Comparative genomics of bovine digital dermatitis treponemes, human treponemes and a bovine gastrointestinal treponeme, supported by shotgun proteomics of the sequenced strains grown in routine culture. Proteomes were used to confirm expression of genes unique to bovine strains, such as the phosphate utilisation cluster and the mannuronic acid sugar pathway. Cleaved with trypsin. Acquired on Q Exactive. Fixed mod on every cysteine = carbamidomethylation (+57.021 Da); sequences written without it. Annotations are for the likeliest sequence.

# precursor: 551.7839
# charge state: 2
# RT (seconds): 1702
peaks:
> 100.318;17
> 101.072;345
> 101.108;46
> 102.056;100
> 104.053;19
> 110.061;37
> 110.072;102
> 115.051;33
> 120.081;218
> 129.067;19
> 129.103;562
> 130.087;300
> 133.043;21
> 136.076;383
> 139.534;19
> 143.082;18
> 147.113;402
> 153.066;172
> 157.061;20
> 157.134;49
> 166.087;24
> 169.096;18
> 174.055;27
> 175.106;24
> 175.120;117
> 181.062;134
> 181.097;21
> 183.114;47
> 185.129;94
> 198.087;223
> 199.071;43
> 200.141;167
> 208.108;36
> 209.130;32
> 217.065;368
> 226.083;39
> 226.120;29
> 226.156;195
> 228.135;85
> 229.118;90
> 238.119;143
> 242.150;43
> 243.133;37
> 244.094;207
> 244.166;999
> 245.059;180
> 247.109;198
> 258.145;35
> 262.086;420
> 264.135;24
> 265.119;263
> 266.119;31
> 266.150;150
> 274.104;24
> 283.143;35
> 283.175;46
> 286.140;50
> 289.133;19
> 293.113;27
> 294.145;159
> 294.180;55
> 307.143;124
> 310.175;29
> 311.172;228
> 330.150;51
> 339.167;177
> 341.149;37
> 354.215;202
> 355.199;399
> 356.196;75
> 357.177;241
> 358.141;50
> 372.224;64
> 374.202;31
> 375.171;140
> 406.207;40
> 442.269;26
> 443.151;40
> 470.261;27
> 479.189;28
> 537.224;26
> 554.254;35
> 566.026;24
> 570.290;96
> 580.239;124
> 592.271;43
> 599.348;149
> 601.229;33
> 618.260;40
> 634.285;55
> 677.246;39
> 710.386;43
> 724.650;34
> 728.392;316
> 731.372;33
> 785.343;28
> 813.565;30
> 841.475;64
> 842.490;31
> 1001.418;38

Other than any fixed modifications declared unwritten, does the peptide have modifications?
Affirmative: oxidation on M1.

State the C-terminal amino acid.
Lysine (K)

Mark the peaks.
mz,ion
244.166,y2
129.103,y1-H2O
262.086,b2
147.113,y1
355.199,y3-NH3
101.072,Q immonium
728.392,y6
130.087,y1-NH3
357.177,internal NIE
311.172,b3-CH4SO
198.087,b2-CH4SO
354.215,y3-H2O
226.156,y2-H2O
245.059,b2-NH3
339.167,internal NIE-H2O
599.348,y5
375.171,b3
102.056,E immonium
356.196,internal NIQ
841.475,y7
372.224,y3
358.141,b3-NH3
101.108,K immonium
710.386,y6-H2O
618.260,b5
601.229,b5-NH3
470.261,internal IENI
104.053,M immonium

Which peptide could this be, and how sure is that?
1) M[Oxidation]NIENIQPK - very strong

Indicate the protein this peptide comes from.
Cytosol non-specific dipeptidase (HMPREF9195_00954, A0AA87TF44, Treponema medium), residues 1 to 9.

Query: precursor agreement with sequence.
+4.0 ppm, based on a calculated m/z of 551.7817.